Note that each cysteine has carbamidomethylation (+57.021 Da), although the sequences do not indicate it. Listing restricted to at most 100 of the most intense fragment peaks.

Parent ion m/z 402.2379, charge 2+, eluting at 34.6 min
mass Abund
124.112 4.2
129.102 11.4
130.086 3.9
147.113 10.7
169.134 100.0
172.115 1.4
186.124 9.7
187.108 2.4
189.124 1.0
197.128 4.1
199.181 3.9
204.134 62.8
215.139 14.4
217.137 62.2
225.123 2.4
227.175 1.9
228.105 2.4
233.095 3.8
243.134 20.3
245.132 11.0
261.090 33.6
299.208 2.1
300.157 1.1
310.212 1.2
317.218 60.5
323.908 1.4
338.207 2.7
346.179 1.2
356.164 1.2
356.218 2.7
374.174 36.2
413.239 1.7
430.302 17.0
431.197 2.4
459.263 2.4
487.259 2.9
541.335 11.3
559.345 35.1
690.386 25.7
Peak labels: y1-H2O 129.102, y1-NH3 130.086, y1 147.113, y2-H2O 186.124, y2-NH3 187.108, internal II-CO 199.181, y2 204.134, internal EI-CO 215.139, a2 217.137, internal EI-H2O 225.123, internal II 227.175, internal ME-CO 233.095, internal EI 243.134, b2 245.132, internal ME 261.090, y3-H2O 299.208, y3 317.218, internal EII-H2O 338.207, a3 346.179, b3-H2O 356.164, internal EII 356.218, b3 374.174, internal EIIG 413.239, y4 430.302, a4 459.263, b4 487.259, y5-H2O 541.335, y5 559.345, y6 690.386
Top candidate: LMEIIGK
Chance of being right: 99%
Error: -1.3 ppm | Measured neutral mass: 802.461 Da

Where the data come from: Recorded for this sample: run type: standard. MS2 fragmentation method: HCD. The peptides are synthetic standards.